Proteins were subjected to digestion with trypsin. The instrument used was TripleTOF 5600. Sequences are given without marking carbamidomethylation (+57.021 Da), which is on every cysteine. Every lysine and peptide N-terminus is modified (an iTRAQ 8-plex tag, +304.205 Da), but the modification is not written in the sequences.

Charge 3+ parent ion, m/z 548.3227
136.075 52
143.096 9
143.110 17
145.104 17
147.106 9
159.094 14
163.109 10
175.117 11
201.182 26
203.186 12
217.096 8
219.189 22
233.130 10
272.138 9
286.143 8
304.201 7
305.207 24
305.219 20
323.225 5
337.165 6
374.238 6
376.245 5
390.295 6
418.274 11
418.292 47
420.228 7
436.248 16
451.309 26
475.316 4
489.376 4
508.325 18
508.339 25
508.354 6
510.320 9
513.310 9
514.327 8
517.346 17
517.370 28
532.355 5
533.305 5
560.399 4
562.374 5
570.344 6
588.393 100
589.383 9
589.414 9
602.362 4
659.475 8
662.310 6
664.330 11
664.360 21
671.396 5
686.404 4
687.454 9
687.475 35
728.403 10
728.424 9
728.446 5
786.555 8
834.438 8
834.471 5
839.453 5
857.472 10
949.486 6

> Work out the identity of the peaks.
136.075 (imm. Y), 390.295 (a1), 418.292 (b1), 420.228 (y5-H2O^2+), 489.376 (a2), 508.339 (y2), 517.370 (b2), 560.399 (a3), 588.393 (b3), 659.475 (a4), 671.396 (y3), 687.475 (b4), 728.424 (y4), 839.453 (y5-H2O), 857.472 (y5)

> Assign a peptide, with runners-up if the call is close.
IVAVVEGYGK
Estimated confidence: confident, 99%